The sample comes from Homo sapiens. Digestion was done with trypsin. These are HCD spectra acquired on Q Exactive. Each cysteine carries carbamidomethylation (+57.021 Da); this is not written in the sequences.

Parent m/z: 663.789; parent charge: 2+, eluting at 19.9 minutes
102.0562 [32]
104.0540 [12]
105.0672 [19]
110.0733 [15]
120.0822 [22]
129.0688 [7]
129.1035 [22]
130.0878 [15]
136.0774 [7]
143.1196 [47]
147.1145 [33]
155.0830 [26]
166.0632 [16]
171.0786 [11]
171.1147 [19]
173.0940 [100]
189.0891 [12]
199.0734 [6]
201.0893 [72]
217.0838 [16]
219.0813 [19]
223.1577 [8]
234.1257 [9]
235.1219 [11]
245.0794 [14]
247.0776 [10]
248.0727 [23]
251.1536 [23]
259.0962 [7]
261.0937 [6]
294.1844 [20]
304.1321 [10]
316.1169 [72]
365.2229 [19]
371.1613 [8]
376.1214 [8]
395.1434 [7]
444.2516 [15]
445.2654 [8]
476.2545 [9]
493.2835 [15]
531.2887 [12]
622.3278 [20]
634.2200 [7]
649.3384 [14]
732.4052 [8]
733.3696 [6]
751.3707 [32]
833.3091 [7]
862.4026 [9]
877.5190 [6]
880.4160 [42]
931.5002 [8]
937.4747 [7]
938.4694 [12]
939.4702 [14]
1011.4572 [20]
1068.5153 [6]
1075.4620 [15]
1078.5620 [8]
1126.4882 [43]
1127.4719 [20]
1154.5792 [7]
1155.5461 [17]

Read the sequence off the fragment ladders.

From precursor m/z 663.789 and charge 2+, the neutral mass comes to 1325.563 Da.

y-ion ladder, read starting at the C-terminus, from H2O plus a proton (19.018):
y1 147.1145: +128.0967 = K
y2 294.1844: +147.0699 = F
y3 365.2229: +71.0385 = A
y4 493.2835: +128.0606 = Q
y5 622.3278: +129.0443 = E
y6 751.3707: +129.0429 = E
y7 880.4160: +129.0453 = E
y8 1011.4572: +131.0412 = M
y9 1126.4882: +115.0310 = D
Last y ion to whole peptide (MH+): 200.08 = perhaps A + E (order unknown)

b-ion series, N-terminus onward, starting at 1.007 (a proton):
b2 201.0893: +200.0820 = perhaps A + E (order unknown)
b3 316.1169: +115.0276 = D

These singly charged ions give only part of the sequence: (200.0820 Da)DMEEEQAFK.

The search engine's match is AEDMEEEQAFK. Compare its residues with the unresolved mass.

200.0820: AE, 200.080 by calculation
Total: 1325.545 Da calculated, 1325.563 Da from the precursor.

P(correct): 99%
Peak assignments: 147.11 y1 | 294.18 y2 | 365.22 y3 | 493.28 y4 | 622.33 y5 | 751.37 y6 | 880.42 y7 | 1011.46 y8 | 1126.49 y9 | 201.09 b2 | 316.12 b3 | 129.10 y1-H2O | 130.09 y1-NH3 | 476.25 y4-NH3 | 862.40 y7-H2O | 173.09 a2 | 217.08 ED-CO internal | 219.08 DM-CO internal | 245.08 ED internal | 247.08 DM internal | 259.10 EE internal | 261.09 ME internal | 376.12 EDM internal | 102.06 imm(E) | 104.05 imm(M) | 120.08 imm(F)